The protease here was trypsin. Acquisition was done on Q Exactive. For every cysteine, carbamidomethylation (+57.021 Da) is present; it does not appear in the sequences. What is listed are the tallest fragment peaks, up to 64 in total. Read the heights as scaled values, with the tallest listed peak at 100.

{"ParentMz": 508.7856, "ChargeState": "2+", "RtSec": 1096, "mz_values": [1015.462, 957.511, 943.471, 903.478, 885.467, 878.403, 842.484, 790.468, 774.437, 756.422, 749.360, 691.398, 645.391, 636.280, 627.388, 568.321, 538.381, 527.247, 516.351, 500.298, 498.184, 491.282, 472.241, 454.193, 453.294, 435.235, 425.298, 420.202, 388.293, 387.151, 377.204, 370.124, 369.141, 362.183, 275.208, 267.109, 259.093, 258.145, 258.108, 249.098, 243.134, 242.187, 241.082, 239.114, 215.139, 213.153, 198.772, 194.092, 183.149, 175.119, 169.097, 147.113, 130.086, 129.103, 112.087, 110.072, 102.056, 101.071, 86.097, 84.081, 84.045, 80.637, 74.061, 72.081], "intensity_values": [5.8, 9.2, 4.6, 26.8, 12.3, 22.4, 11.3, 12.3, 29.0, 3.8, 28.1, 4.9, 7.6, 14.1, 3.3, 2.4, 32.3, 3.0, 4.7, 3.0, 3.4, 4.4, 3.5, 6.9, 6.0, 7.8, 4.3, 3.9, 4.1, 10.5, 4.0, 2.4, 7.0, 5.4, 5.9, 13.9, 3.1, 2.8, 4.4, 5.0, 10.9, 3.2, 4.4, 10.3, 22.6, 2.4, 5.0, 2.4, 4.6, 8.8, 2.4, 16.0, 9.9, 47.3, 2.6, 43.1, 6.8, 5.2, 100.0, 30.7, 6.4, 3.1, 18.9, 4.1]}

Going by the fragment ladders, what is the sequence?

The precursor at m/z 508.7856, charge 2+, has a neutral mass of 1015.557 Da.

y ladder from the C-terminus, baseline water + proton = 19.018:
y1 147.113: +128.095 = K
y2 275.208: +128.095 = K
y3 388.293: +113.085 = L/I
y4 516.351: +128.058 = Q
y5 645.391: +129.040 = E
y6 774.437: +129.046 = E
y7 903.478: +129.041 = E
Taking the last y ion from MH+ leaves 113.09 = L/I

matched_peptide = IEEEQLKK; calculated_mass = 1015.555 Da. Note that the steps do not separate L from I.

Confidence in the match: near certain
Labelled peaks:
84.045 → immonium E-H2O
84.081 → immonium K-NH3
86.097 → immonium L/I
101.071 → immonium Q
102.056 → immonium E
129.103 → y1-H2O
130.086 → y1-NH3
147.113 → y1
215.139 → a2
243.134 → b2
275.208 → y2
369.141 → int. EEQ-H2O
387.151 → int. EEQ
388.293 → y3
516.351 → y4
627.388 → y5-H2O
645.391 → y5
756.422 → y6-H2O
774.437 → y6
885.467 → y7-H2O
903.478 → y7